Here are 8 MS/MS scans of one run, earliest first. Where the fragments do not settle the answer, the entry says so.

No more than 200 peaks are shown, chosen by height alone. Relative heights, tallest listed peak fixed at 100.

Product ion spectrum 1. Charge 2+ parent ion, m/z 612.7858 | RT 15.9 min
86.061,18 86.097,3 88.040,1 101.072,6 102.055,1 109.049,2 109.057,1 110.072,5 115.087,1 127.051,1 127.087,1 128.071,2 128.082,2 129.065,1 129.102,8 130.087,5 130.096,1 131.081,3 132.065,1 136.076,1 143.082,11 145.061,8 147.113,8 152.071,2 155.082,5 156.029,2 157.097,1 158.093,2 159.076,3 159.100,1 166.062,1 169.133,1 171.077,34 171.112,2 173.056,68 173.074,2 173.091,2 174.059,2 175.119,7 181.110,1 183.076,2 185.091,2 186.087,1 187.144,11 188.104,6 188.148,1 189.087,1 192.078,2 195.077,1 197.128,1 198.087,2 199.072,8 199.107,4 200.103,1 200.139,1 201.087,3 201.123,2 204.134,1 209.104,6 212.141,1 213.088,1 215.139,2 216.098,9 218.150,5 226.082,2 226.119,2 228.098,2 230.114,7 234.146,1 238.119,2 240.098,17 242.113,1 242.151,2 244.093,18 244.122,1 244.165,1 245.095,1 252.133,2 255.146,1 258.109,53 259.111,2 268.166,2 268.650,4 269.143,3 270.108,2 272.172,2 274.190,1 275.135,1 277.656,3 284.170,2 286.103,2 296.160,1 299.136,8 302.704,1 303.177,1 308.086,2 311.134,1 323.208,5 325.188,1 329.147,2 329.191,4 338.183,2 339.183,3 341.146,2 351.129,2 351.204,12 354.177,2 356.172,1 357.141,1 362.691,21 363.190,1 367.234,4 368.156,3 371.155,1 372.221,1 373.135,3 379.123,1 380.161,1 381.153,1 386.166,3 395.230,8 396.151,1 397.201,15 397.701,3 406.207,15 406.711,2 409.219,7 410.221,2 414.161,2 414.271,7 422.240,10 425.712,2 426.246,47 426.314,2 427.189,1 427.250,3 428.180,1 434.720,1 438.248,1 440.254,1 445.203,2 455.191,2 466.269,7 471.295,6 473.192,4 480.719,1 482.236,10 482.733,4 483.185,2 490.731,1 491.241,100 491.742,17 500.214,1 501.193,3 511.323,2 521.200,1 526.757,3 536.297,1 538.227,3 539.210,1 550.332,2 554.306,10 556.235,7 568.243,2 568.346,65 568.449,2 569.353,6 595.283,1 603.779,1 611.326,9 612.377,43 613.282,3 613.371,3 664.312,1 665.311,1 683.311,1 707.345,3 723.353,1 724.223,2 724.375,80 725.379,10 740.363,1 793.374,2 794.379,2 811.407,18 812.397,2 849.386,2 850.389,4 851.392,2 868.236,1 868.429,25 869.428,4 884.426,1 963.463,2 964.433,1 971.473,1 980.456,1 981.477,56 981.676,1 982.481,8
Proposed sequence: DGAP(+15.99)GSP(+15.99)GQPGPR
Match probability: 75%
Other candidates: -
Ions assigned: [(88.040, "a_1"), (101.072, "immonium Q"), (127.087, "internal-PG-CO"), (129.065, "internal-GA"), (143.082, "internal-P(+15.99)G-CO"), (145.061, "a_2"), (155.082, "internal-PG"), (157.097, "internal-AP(+15.99)-CO"), (158.093, "y_1-NH3"), (171.077, "internal-P(+15.99)G"), (173.056, "b_2"), (173.091, "internal-SP(+15.99)-CO"), (174.059, "b_2 13C"), (175.119, "y_1"), (183.076, "internal-SP(+15.99)-H2O"), (185.091, "internal-AP(+15.99)"), (186.087, "internal-GQ"), (201.087, "internal-SP(+15.99)"), (216.098, "a_3"), (226.082, "b_3-H2O"), (226.119, "internal-QP"), (240.098, "internal-P(+15.99)GS-H2O"), (242.113, "internal-GAP(+15.99)"), (244.093, "b_3"), (245.095, "b_3 13C"), (252.133, "internal-PGP"), (255.146, "y_2-NH3"), (258.109, "internal-P(+15.99)GS"), (259.111, "internal-P(+15.99)GS 13C"), (272.172, "y_2"), (299.136, "internal-P(+15.99)GQ"), (329.147, "a_4"), (329.191, "y_3"), (354.177, "y_7-NH3^2+"), (357.141, "b_4"), (362.691, "y_7^2+"), (363.190, "y_7^2+ 13C"), (371.155, "internal-P(+15.99)GSP(+15.99)"), (386.166, "a_5"), (396.151, "b_5-H2O"), (397.201, "y_8-H2O^2+"), (397.701, "y_8-H2O^2+ 13C"), (406.207, "y_8^2+"), (406.711, "y_8^2+ 13C"), (409.219, "y_4-NH3"), (410.221, "y_4-NH3 13C"), (414.161, "b_5"), (425.712, "y_9-H2O^2+"), (426.246, "y_4"), (427.250, "y_4 13C"), (428.180, "internal-P(+15.99)GSP(+15.99)G"), (434.720, "y_9^2+"), (482.236, "y_10-H2O^2+"), (483.185, "b_6-H2O"), (491.241, "y_10^2+"), (491.742, "y_10^2+ 13C"), (501.193, "b_6"), (526.757, "y_11^2+"), (554.306, "y_5"), (556.235, "internal-P(+15.99)GSP(+15.99)GQ"), (603.779, "p-H2O^2+"), (707.345, "y_7-NH3"), (724.375, "y_7"), (725.379, "y_7 13C"), (794.379, "y_8-NH3"), (811.407, "y_8"), (868.429, "y_9"), (869.428, "y_9 13C"), (963.463, "y_10-H2O"), (981.477, "y_10"), (982.481, "y_10 13C")]

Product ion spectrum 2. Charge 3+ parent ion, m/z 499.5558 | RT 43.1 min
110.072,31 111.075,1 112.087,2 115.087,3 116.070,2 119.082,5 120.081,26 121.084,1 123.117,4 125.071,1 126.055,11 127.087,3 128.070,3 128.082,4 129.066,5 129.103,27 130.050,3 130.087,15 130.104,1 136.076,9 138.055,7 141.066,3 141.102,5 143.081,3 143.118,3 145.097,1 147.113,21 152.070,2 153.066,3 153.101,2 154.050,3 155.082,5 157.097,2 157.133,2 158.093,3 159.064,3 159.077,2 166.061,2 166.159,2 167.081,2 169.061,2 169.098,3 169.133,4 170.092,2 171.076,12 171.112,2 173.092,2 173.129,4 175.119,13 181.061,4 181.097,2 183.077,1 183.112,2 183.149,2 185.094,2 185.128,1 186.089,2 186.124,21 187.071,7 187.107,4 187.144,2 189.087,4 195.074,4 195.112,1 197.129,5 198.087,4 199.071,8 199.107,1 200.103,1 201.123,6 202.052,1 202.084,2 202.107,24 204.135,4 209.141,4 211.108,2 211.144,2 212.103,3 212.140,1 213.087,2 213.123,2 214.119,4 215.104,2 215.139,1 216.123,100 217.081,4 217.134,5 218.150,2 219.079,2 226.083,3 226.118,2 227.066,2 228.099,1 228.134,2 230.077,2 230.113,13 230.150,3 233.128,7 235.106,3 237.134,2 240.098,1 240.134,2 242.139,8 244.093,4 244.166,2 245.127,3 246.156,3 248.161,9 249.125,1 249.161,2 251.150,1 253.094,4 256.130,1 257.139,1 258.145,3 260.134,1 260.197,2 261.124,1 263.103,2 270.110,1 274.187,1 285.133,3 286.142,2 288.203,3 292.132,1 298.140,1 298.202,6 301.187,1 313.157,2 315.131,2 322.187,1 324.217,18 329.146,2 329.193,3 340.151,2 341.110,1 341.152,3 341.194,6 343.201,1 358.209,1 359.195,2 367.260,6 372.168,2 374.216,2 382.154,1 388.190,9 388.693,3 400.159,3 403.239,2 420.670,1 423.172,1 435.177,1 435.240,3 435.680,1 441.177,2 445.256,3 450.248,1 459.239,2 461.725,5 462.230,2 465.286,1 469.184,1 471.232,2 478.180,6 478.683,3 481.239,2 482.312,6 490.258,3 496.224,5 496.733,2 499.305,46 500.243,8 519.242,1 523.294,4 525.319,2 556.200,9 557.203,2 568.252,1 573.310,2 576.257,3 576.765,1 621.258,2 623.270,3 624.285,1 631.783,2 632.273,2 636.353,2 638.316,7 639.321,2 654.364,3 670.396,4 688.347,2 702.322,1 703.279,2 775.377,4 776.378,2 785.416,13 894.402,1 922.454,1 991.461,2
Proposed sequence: QSENDFHDFQTK via the M+1 peak
Match probability: 99%
Other candidates: -
Ions assigned: [(110.072, "immonium H"), (111.075, "immonium H 13C"), (116.070, "y_2-NH3^2+"), (120.081, "immonium F"), (121.084, "immonium F 13C"), (129.103, "y_1-H2O"), (130.087, "y_1-NH3"), (130.104, "y_1-H2O 13C"), (147.113, "y_1"), (198.087, "b_2-H2O"), (199.071, "b_2-NH3"), (230.150, "y_2-H2O"), (248.161, "y_2"), (249.161, "y_2 13C"), (358.209, "y_3-H2O"), (359.195, "y_3-NH3"), (388.190, "y_6^2+"), (388.693, "y_6^2+ 13C"), (420.670, "b_7-H2O^2+"), (441.177, "b_4-H2O"), (461.725, "y_7^2+"), (462.230, "y_7^2+ 13C"), (478.180, "b_8-H2O^2+"), (478.683, "b_8-H2O^2+ 13C"), (519.242, "y_8^2+"), (556.200, "b_5-H2O"), (557.203, "b_5-H2O 13C"), (576.257, "y_9^2+"), (632.273, "y_10-NH3^2+"), (638.316, "y_5"), (639.321, "y_5 13C"), (775.377, "y_6"), (776.378, "y_6 13C")]

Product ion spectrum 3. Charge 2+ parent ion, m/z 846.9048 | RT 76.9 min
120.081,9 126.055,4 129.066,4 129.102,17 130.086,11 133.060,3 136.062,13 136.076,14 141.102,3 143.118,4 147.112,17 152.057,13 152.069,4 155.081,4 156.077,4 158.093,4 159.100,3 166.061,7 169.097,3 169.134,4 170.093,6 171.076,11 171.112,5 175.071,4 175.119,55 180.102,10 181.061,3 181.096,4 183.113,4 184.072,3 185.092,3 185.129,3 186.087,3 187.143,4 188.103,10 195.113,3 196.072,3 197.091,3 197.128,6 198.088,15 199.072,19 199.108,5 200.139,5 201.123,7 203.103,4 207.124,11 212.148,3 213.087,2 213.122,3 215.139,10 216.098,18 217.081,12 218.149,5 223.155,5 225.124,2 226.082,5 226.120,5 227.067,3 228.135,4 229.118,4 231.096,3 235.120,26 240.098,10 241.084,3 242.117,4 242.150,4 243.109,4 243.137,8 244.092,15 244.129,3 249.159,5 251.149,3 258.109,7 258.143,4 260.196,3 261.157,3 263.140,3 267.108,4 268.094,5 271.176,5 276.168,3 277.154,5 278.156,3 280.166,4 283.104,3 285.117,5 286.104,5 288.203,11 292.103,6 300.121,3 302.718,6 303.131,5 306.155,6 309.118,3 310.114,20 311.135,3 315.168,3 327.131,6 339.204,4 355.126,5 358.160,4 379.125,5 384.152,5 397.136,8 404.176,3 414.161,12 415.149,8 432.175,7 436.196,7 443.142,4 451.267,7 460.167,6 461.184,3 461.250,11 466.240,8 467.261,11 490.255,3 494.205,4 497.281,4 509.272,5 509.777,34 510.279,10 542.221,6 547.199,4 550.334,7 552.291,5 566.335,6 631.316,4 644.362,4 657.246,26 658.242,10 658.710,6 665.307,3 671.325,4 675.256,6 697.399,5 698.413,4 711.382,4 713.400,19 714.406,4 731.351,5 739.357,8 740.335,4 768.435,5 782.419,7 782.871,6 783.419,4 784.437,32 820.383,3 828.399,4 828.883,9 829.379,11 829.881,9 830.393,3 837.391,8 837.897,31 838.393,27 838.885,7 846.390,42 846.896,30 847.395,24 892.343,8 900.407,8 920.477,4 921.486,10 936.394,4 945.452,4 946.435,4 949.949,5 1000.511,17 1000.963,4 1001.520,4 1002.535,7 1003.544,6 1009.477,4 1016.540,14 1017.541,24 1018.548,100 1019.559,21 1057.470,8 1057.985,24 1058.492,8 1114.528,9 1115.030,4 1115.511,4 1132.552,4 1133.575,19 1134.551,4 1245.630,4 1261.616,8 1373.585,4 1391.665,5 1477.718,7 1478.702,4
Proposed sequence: no peptide assigned

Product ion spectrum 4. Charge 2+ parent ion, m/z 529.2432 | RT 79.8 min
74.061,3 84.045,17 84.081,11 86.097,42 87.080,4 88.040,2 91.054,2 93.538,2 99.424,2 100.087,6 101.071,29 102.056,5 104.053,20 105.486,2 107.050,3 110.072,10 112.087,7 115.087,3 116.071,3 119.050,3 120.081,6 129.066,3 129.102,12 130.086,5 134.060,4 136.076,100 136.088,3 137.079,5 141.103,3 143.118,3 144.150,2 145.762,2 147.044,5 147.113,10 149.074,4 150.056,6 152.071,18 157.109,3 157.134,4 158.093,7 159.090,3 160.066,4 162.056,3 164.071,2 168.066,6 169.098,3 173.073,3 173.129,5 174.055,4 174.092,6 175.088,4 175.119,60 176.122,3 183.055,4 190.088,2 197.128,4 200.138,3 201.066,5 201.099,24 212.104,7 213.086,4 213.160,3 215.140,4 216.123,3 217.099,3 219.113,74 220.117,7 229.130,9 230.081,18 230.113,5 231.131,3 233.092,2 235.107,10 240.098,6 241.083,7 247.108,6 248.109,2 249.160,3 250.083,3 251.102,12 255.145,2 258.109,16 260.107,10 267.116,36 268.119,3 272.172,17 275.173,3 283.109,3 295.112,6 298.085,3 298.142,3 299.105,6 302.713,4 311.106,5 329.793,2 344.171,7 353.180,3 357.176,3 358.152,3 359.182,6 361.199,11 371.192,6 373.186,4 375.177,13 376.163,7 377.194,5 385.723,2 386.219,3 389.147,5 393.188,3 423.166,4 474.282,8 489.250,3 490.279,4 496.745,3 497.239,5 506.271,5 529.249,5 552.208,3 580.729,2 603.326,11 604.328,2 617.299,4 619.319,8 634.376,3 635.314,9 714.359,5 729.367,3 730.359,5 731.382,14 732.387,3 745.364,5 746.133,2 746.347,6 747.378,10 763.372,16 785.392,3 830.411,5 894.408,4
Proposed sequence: YMQEIW(+31.99)R
Match probability: 55%
Other candidates: -
Ions assigned: [(84.045, "immonium E-H2O"), (86.097, "immonium L/I"), (101.071, "immonium Q"), (102.056, "immonium E"), (104.053, "immonium M"), (112.087, "immonium R-NH3"), (136.076, "immonium Y"), (137.079, "immonium Y 13C"), (157.109, "y_1-H2O"), (158.093, "y_1-NH3"), (159.090, "immonium W"), (175.119, "y_1"), (176.122, "y_1 13C"), (267.116, "a_2"), (268.119, "a_2 13C"), (295.112, "b_2"), (353.180, "internal-QEI-H2O"), (371.192, "internal-QEI"), (373.186, "y_5-H2O^2+"), (375.177, "y_2-H2O"), (376.163, "y_2-NH3"), (389.147, "internal-MQE"), (393.188, "y_2"), (423.166, "b_3"), (489.250, "y_3-NH3"), (506.271, "y_3"), (552.208, "b_4"), (617.299, "y_4-H2O"), (635.314, "y_4"), (745.364, "y_5-H2O"), (746.347, "y_5-NH3"), (763.372, "y_5"), (894.408, "y_6")]

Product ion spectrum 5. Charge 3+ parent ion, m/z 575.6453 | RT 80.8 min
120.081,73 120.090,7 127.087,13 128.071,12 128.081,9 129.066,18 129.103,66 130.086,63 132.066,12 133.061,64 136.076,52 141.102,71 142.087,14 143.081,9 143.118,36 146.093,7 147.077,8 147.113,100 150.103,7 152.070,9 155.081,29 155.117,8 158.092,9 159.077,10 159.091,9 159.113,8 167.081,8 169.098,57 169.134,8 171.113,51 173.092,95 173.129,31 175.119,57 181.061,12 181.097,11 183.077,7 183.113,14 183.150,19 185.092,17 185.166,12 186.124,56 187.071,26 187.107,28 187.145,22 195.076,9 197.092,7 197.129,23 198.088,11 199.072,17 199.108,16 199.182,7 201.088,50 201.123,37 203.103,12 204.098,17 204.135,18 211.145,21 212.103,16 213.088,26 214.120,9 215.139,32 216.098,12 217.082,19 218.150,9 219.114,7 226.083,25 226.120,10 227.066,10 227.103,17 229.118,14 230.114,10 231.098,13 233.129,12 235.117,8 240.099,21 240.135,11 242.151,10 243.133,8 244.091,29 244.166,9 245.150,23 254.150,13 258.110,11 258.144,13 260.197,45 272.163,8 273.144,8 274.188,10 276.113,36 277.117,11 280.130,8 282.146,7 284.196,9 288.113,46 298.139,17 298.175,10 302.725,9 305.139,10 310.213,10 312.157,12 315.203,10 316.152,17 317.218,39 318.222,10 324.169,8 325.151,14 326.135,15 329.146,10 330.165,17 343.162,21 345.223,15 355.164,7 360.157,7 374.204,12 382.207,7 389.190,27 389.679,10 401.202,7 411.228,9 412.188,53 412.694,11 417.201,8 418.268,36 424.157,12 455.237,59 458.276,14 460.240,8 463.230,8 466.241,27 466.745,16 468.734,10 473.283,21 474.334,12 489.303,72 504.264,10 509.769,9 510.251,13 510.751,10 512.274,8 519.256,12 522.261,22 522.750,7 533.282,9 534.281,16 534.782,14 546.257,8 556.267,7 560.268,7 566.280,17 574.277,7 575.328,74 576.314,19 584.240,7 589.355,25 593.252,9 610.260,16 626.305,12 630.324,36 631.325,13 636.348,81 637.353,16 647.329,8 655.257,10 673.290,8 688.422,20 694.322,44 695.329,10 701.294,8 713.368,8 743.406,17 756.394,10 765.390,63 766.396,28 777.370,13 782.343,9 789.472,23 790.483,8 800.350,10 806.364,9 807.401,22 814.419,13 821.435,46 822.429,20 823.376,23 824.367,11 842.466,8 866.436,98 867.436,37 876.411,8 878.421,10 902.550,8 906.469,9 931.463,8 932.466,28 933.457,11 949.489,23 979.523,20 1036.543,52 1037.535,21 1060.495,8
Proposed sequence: NVK(+58.01)HNGDLTVDTIIK
Match probability: 65%
Other candidates: -
Ions assigned: [(129.103, "y_1-H2O"), (130.086, "y_1-NH3"), (147.113, "y_1"), (186.124, "a_2"), (187.145, "y_3^2+"), (197.092, "b_2-NH3"), (214.120, "b_2"), (260.197, "y_2"), (382.207, "b_3-H2O"), (412.188, "b_7^2+"), (468.734, "b_8^2+"), (474.334, "y_4"), (510.251, "b_9-H2O^2+"), (510.751, "b_9-H2O^2+ 13C"), (519.256, "b_9^2+"), (560.268, "b_10-NH3^2+"), (589.355, "y_5"), (626.305, "b_11^2+"), (688.422, "y_6"), (789.472, "y_7"), (823.376, "b_7"), (902.550, "y_8")]

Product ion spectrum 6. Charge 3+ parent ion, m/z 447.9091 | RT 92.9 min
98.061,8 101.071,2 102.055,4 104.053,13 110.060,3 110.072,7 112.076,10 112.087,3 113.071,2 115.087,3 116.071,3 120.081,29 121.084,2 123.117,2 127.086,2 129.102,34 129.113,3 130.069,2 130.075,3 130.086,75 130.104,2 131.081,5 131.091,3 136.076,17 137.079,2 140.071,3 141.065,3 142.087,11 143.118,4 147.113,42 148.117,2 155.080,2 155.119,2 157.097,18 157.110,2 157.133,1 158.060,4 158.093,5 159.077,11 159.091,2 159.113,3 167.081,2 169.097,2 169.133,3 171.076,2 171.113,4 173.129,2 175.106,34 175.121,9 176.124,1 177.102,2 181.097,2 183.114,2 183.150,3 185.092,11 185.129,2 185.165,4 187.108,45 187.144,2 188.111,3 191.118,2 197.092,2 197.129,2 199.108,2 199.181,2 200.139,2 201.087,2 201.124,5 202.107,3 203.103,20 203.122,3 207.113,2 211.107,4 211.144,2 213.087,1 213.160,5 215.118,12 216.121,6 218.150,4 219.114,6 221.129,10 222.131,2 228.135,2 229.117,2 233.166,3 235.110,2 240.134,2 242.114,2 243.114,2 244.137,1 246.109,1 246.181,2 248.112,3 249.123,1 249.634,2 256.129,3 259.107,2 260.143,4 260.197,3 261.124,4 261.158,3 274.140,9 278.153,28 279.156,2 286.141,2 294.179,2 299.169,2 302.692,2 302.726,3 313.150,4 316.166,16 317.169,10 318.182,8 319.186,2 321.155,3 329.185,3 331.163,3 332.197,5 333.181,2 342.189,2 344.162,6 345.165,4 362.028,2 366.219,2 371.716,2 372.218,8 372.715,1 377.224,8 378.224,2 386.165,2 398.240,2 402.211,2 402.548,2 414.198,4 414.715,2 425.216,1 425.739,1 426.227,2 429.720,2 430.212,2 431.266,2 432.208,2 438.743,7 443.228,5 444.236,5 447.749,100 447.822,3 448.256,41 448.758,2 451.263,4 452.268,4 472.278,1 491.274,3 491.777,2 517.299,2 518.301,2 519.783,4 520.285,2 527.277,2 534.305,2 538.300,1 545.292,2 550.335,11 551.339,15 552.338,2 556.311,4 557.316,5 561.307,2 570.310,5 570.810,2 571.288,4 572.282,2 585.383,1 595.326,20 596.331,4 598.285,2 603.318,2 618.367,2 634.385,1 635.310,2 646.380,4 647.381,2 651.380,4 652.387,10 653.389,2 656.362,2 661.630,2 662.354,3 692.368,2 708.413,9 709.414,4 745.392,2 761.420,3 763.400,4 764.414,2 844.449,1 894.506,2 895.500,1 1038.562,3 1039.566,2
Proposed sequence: TTTGSK(+58.01)IFAVMK
Match probability: 75%
Other candidates: -
Ions assigned: [(104.053, "immonium M"), (120.081, "immonium F"), (121.084, "immonium F 13C"), (129.102, "y_1-H2O"), (130.086, "y_1-NH3"), (131.091, "y_1-NH3 13C"), (147.113, "y_1"), (148.117, "y_1 13C"), (175.106, "a_2"), (185.092, "b_2-H2O"), (203.103, "b_2"), (246.109, "internal-TGS"), (260.143, "y_2-H2O"), (261.124, "y_2-NH3"), (278.153, "y_2"), (279.156, "y_2 13C"), (286.141, "b_3-H2O"), (313.150, "internal-GSK(+58.01)-H2O"), (318.182, "internal-FAV"), (319.186, "internal-FAV 13C"), (331.163, "internal-GSK(+58.01)"), (332.197, "internal-IFA"), (377.224, "y_3"), (378.224, "y_3 13C"), (431.266, "internal-IFAV"), (432.208, "internal-TGSK(+58.01)"), (491.274, "y_8^2+"), (491.777, "y_8^2+ 13C"), (518.301, "internal-K(+58.01)IFA"), (519.783, "y_9^2+"), (520.285, "y_9^2+ 13C"), (561.307, "y_10-H2O^2+"), (570.310, "y_10^2+"), (570.810, "y_10^2+ 13C"), (595.326, "y_5"), (596.331, "y_5 13C"), (708.413, "y_6"), (709.414, "y_6 13C"), (894.506, "y_7"), (1038.562, "y_9"), (1039.566, "y_9 13C")]

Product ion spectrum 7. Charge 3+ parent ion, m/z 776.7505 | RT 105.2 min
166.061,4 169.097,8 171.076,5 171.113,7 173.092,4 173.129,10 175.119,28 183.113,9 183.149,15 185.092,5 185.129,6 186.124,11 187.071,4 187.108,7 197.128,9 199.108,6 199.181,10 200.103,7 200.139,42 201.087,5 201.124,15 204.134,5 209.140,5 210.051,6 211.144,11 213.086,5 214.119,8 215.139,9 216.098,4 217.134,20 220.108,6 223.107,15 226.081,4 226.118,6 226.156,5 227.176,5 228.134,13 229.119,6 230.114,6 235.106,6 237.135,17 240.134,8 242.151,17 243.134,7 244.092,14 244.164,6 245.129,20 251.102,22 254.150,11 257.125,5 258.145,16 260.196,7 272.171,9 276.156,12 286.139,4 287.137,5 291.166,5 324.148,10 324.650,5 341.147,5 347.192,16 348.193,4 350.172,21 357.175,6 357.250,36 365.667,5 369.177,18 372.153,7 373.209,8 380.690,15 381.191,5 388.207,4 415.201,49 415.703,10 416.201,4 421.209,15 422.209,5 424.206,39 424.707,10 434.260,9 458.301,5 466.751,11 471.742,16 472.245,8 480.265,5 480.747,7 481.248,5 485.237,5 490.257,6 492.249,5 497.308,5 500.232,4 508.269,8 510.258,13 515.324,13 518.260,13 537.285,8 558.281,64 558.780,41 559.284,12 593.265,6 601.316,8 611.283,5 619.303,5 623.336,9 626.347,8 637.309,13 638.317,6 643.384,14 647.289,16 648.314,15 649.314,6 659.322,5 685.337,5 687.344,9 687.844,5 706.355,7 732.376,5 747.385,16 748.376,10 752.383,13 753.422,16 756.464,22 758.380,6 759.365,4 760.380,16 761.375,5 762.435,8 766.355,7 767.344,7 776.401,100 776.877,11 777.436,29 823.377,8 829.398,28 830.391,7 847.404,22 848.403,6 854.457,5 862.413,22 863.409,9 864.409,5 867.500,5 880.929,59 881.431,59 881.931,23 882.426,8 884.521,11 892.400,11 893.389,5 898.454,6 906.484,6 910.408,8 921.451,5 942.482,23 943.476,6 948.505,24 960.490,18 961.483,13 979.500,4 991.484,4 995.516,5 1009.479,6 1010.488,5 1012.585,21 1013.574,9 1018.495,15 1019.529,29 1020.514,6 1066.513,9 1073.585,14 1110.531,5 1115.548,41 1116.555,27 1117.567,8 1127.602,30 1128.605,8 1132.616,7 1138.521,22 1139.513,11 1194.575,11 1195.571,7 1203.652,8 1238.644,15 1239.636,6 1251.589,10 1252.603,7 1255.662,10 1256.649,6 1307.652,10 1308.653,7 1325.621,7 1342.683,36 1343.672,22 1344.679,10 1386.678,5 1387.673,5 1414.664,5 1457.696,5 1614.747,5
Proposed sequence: VHGSHELSILQN(+0.98)GAQLQGTPIK
Match probability: 98%
Other candidates: -
Ions assigned: [(209.140, "a_2"), (237.135, "b_2"), (244.092, "internal-N(+0.98)GA"), (257.125, "internal-GAQ"), (260.196, "y_2"), (287.137, "internal-QGT"), (324.148, "b_6^2+"), (324.650, "b_6^2+ 13C"), (357.175, "internal-LQN(+0.98)"), (357.250, "y_3"), (372.153, "internal-QN(+0.98)GA"), (380.690, "b_7^2+"), (381.191, "b_7^2+ 13C"), (415.201, "b_8-H2O^2+"), (415.703, "b_8-H2O^2+ 13C"), (416.201, "b_8-H2O^2+ 13C2"), (424.206, "b_8^2+"), (424.707, "b_8^2+ 13C"), (458.301, "y_4"), (471.742, "b_9-H2O^2+"), (472.245, "b_9-H2O^2+ 13C"), (480.747, "b_9^2+"), (481.248, "b_9^2+ 13C"), (497.308, "y_5-H2O"), (500.232, "b_5-H2O"), (515.324, "y_5"), (537.285, "b_10^2+"), (601.316, "b_11^2+"), (626.347, "y_6-NH3"), (643.384, "y_6"), (647.289, "b_6"), (687.344, "b_13^2+"), (687.844, "b_13^2+ 13C"), (732.376, "a_7"), (756.464, "y_7"), (760.380, "b_7"), (829.398, "b_8-H2O"), (847.404, "b_8"), (848.403, "b_8 13C"), (867.500, "y_8-NH3"), (884.521, "y_8"), (898.454, "b_17-H2O^2+"), (942.482, "b_9-H2O"), (960.490, "b_9"), (1012.585, "y_10"), (1073.585, "b_10"), (1127.602, "y_11"), (1128.605, "y_11 13C"), (1238.644, "y_12-NH3"), (1255.662, "y_12")]

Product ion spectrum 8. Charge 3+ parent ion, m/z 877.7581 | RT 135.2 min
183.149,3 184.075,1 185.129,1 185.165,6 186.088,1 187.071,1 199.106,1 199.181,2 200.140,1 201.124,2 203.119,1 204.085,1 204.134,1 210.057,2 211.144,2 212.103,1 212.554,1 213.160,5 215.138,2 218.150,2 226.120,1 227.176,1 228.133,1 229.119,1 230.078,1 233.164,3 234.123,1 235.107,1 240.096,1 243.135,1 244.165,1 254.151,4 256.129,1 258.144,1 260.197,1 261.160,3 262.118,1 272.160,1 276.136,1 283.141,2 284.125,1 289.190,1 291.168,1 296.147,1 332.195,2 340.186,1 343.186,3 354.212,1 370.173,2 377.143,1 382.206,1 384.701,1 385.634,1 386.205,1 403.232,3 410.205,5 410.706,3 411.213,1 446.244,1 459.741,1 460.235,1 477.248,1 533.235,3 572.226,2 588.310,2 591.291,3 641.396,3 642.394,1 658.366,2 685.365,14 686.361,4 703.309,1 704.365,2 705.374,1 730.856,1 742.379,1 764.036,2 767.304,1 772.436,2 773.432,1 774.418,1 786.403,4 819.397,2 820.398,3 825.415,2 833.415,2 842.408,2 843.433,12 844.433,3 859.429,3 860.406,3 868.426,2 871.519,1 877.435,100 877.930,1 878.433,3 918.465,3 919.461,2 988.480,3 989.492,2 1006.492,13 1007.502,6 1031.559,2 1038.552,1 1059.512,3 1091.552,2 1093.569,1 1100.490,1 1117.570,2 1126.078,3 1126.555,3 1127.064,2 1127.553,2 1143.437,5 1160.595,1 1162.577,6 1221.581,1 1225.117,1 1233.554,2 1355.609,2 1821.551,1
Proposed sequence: LVP(+15.99)GTNYSMFNDLGVYGTPGQVER via the M+1 peak
Match probability: 55%
Other candidates: LVPGTNYSM(+15.99)FNDLGVYGTPGQVER via the M+1 peak, 30%
The site of the modification is ambiguous.
Ions assigned (first sequence): [(185.165, "a_2"), (213.160, "b_2"), (256.129, "internal-GTP"), (283.141, "internal-PGQ"), (343.186, "y_6^2+"), (377.143, "internal-FND"), (382.206, "internal-PGQV"), (384.701, "y_7-H2O^2+"), (386.205, "y_3-NH3"), (403.232, "y_3"), (588.310, "y_5"), (685.365, "y_6"), (786.403, "y_7"), (825.415, "y_8-H2O"), (843.433, "y_8"), (844.433, "y_8 13C"), (988.480, "y_9-H2O"), (989.492, "y_9-H2O 13C"), (1006.492, "y_9"), (1007.502, "y_9 13C"), (1162.577, "y_11"), (1355.609, "b_12")]

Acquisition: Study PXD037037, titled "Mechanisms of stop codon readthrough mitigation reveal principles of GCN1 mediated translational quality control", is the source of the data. Organisms in this study: Caenorhabditis elegans and Homo sapiens. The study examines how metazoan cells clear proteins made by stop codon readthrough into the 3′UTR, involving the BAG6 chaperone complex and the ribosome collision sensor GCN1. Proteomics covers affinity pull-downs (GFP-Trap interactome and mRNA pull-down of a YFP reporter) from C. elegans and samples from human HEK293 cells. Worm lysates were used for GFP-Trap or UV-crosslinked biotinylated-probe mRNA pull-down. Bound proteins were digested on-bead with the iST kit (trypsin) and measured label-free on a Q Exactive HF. Proteolysis: trypsin. Which instrument and fragmentation? Q Exactive HF and HCD.